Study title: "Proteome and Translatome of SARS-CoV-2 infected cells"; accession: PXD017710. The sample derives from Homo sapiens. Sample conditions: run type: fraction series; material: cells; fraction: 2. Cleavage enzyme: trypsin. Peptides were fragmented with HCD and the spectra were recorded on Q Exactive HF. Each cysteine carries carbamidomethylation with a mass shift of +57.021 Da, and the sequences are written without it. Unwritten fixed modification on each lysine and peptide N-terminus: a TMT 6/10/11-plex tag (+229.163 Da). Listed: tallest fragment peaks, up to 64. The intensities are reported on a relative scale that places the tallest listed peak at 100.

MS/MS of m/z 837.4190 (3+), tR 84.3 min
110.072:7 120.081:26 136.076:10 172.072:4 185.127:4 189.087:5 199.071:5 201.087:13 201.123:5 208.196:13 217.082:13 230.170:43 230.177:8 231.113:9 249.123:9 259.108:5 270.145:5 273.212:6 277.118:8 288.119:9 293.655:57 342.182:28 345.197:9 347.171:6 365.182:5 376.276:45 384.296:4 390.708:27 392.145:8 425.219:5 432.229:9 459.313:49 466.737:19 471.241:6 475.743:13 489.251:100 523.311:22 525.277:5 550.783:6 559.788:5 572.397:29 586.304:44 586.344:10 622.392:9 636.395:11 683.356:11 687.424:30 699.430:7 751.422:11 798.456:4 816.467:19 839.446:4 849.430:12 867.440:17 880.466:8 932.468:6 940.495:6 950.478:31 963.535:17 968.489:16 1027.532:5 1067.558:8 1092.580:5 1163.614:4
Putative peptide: DSGPPPSTVSEAEFEDIM[+15.9949]K
Confidence: 99%
Monoisotopic mass: 2509.2300 Da; Explained intensity: 70%; Cleavages seen: 14 of 18; Source protein: Cleavage and polyadenylation specificity factor subunit 7 (CPSF7, Q8N684); Species: Homo sapiens; Observed mass: 2509.235 Da; Stretches of unproven order: P6-S7, S10-E13
Fragment annotation: 489.251 (b3+) | 459.313 (y2-CH4SO+) | 376.276 (y1+) | 586.304 (b4+) | 230.170 (tag ion) | 950.478 (b8-H2O+) | 687.424 (y4-CH4SO+) | 572.397 (y3-CH4SO+) | 120.081 (imm F) | 523.311 (y2+) | 816.467 (y5-CH4SO+) | 867.440 (b7+) | 963.535 (y6-CH4SO+) | 968.489 (b8+) | 217.082 (int(SE)) | 201.087 (int(EA)) | 849.430 (b7-H2O+) | 636.395 (y3+) | 683.356 (b5+) | 751.422 (y4+) | 345.197 (b1+) | 249.123 (int(EF-CO)) | 432.229 (b2+) | 288.119 (int(SEA)) | 277.118 (int(EF)) | 1067.558 (b9+) | 392.145 (int(FED)) | 880.466 (y5+) | 471.241 (b3-H2O+) | 940.495 (a8+) | 1092.580 (y7-CH4SO+) | 201.123 (int(TV)) | 189.087 (int(ST)) | 1027.532 (y6+) | 199.071 (int(SE-H2O)) | 259.108 (int(EF-H2O)) | 1163.614 (y8-CH4SO+) | 839.446 (a7+)